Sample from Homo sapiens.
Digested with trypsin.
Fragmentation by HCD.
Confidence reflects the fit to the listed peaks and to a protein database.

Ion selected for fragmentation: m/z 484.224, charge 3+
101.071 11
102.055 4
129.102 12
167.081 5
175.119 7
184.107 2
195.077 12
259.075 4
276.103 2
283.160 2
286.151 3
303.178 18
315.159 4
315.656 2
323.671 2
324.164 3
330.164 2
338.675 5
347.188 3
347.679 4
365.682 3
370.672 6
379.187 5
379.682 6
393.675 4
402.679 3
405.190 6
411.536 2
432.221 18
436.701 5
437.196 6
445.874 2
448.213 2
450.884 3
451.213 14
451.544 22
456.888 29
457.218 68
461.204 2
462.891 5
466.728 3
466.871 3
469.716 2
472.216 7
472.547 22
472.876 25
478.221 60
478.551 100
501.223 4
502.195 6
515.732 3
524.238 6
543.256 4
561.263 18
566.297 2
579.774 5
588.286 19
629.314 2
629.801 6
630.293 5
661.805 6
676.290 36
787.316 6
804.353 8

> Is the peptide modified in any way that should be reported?
Yes. On the peptide: oxidation on M2.

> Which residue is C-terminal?
The residue is arginine (R).

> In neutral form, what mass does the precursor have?
Taking the proton mass 1.00728 off the m/z and then multiplying by 3 gives 1449.650 Da.

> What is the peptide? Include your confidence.
QM(ox)KDKQDEEQR
ID confidence: secure

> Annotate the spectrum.
* 478.551 = prec-NH3 3+
* 478.221 = prec-H2O 3+
* 676.290 = y5
* 588.286 = y9 2+
* 303.178 = y2
* 432.221 = y3
* 561.263 = y4
* 101.071 = a1
* 804.353 = y6
* 175.119 = y1
* 661.805 = y10 2+
* 787.316 = y6-NH3
* 524.238 = y8 2+
* 502.195 = b4-NH3
* 437.196 = b7-NH3 2+
* 629.801 = y10-CH4SO 2+
* 379.682 = b6-NH3 2+
* 462.891 = prec-CH4SO 3+
* 630.293 = b5-NH3
* 379.187 = b6-H2O 2+
* 436.701 = b7-H2O 2+
* 579.774 = y9-NH3 2+
* 315.159 = b5-H2O 2+
* 543.256 = y4-H2O
* 393.675 = y6-H2O 2+
* 102.055 = imm(E)
* 501.223 = b8-H2O 2+
* 259.075 = b2-NH3
* 286.151 = y2-NH3
* 324.164 = b5 2+
* 466.728 = y7 2+
* 402.679 = y6 2+
* 629.314 = b5-H2O
* 276.103 = b2

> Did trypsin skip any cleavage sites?
2, located after K3 and K5.